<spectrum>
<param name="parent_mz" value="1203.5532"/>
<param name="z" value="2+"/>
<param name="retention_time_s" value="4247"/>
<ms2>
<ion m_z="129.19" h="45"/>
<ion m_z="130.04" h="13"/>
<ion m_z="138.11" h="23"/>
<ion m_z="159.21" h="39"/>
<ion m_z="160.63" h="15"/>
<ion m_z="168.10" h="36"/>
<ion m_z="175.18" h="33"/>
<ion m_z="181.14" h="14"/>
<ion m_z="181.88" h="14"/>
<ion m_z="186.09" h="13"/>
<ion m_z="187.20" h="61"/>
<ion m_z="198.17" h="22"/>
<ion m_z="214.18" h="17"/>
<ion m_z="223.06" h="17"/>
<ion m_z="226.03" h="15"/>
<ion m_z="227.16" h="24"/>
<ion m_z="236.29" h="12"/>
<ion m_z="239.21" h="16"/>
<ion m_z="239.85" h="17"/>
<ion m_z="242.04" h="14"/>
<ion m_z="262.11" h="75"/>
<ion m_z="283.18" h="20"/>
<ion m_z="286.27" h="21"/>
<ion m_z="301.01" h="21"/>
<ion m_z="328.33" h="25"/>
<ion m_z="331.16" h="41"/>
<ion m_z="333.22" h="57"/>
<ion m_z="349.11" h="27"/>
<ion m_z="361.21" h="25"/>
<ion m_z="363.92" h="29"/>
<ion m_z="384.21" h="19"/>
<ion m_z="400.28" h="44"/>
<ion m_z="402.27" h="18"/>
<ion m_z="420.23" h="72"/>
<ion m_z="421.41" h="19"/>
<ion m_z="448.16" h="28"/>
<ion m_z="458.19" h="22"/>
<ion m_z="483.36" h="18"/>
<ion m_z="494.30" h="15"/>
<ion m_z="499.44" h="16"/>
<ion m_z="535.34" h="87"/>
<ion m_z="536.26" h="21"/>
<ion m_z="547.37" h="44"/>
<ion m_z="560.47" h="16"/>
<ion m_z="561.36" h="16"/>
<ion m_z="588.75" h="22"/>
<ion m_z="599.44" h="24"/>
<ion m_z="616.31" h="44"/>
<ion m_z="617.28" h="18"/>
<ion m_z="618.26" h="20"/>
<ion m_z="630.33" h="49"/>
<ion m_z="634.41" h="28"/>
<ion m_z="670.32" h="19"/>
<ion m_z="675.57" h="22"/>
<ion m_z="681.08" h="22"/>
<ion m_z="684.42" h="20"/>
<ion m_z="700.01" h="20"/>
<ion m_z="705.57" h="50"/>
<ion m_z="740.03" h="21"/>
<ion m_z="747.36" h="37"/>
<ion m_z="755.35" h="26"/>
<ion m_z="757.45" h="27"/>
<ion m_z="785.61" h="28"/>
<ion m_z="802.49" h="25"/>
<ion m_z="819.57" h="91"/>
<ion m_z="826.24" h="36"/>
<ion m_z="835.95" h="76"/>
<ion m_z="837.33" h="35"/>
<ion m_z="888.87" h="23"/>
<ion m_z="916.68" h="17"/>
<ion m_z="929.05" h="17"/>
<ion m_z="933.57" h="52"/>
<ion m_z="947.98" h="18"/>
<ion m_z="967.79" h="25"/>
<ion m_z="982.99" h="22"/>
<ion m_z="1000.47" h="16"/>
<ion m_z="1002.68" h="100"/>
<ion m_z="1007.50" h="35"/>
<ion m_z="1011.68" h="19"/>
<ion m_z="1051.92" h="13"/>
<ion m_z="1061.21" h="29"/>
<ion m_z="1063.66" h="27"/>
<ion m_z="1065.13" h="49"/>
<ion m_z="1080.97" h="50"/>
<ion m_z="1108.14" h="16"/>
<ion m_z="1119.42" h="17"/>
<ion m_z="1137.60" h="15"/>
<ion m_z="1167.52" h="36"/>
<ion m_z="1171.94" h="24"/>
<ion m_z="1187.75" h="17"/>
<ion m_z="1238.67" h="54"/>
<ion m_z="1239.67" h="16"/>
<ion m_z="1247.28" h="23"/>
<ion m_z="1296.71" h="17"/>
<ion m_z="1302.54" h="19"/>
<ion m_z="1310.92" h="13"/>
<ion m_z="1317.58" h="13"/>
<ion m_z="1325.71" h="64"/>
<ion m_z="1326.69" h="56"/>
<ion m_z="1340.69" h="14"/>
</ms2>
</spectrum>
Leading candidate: SVVNM(+15.99)SLGGGYSASFNNAVDSASR
Reliability: 99%
Alternative assignments: nothing close
PTMs: oxidation on M5
Monoisotopic mass: 2405.0918 Da
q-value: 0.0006
From protein: Subtilisin (FOXG_01145, A0A0J9U9M0)
Location: 260-283
Taxon: Fusarium oxysporum
Observed mass: 2405.092 Da
Stretches of unproven order: S1-V2, S6-L7, G8-Y11, S14-F15, A18-V19
Fragment matches:
819.57 y8
535.34 y5
262.11 y2
420.23 y4
1325.71 y13
187.20 b2
333.22 y3
1238.67 y12
933.57 y9
705.57 y7
547.37 b5
400.28 b4
159.21 a2
747.36 b7
1167.52 y11
175.18 y1
1061.21 y21++
634.41 y6 or b6
1063.66 b11-H2O or y10-NH3
286.27 b3
536.26 y5 M+1
421.41 y4 M+1
402.27 y4-H2O

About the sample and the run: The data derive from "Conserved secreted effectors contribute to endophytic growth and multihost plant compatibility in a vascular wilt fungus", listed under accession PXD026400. The biological material was derived from Fusarium oxysporum f. sp. lycopersici 4287. The sample: strain: 4287; extract: secreted proteins, 3 kDa cutoff concentrate, in-gel trypsin digest. Proteins were digested with trypsin. Data acquired on LTQ Orbitrap Elite. Expect fragment mass errors of up to 0.5 m/z.